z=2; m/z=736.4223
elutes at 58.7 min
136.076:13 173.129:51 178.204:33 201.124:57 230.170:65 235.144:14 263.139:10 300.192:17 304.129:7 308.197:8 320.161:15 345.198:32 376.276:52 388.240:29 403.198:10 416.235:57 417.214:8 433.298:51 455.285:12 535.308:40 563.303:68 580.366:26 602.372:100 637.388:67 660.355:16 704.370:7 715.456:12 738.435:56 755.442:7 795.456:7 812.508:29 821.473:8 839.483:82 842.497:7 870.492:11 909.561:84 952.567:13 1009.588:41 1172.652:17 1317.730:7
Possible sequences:
  TVVYGITTGFGK[TMT6plex], secure
PTMs: a TMT 6/10/11-plex tag on K12 | Elemental formula: C66[13C]4H111N14[15N]O19 | Error: +1.0 ppm | Intensity explained: 53% | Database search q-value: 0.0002 | Species: Mus musculus | Measured neutral mass: 1470.830 Da | Residues whose order the peaks leave open: T1-V2
Labelled peaks:
- y(1), 376.276
- y(2), 433.298
- y(3), 580.366
- y(4), 637.388
- y(5), 738.435
- y(6), 839.483
- y(7), 952.567
- y(8), 1009.588
- y(9), 1172.652
- b(2), 201.124
- b(3), 300.192
- y(6)-H2O, 821.473
- a(2), 173.129
- internal-VY-CO, 235.144
- internal-VY, 263.139
- internal-VYG, 320.161
- Y immonium, 136.076
- tag ion, 230.170

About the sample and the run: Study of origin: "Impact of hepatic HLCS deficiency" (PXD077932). The sample was obtained from Mus musculus. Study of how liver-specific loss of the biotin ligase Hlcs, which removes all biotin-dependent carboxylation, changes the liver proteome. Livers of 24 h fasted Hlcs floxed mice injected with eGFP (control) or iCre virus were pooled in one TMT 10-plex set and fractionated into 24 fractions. Experimental condition: run type: fraction series; material: liver; genotype: Hlcs floxed; time: 24 h fasted; tmt mix: eGFP-injected control and iCre-injected Hlcs liver knockout; fraction: 5. enzyme=trypsin. These are HCD spectra acquired on Orbitrap Fusion Lumos.